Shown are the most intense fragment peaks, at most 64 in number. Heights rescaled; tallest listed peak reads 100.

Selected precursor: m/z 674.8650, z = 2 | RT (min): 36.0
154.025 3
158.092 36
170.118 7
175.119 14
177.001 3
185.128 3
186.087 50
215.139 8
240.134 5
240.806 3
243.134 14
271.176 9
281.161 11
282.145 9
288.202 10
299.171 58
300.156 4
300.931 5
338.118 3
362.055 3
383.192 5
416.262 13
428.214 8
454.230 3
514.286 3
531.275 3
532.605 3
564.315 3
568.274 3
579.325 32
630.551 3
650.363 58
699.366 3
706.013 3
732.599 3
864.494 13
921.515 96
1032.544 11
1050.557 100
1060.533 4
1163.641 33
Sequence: NALEGK[hydroxyisobutyryl]AYQIR - 0.90
Theoretical neutral mass: 1347.7147 Da | Precursor error: +0.6 ppm | Matched intensity: 90% | Bond coverage: 9 of 10 | Neutral mass: 1347.715 Da | Order not shown by the fragments: N1-A2
Labelled peaks: 1050.557: y8 | 921.515: y7 | 299.171: b3 | 650.363: y5 | 186.087: b2 | 158.092: a2 | 1163.641: y9 | 579.325: y4 | 243.134: LE internal | 175.119: y1 | 864.494: y6 | 416.262: y3 | 1032.544: y8-18 | 281.161: b3-18 | 288.202: y2 | 282.145: b3-17 | 271.176: a3 | 428.214: b4 | 215.139: LE-28 internal | 300.156: LEG internal | 699.366: b6 | 514.286: LEGK[hydroxyisobutyryl] internal | 185.128: AL internal

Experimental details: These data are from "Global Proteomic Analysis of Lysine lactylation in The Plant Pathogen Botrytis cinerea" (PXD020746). Cleavage enzyme: trypsin. Recorded with HCD fragmentation (instrument: Q Exactive HF).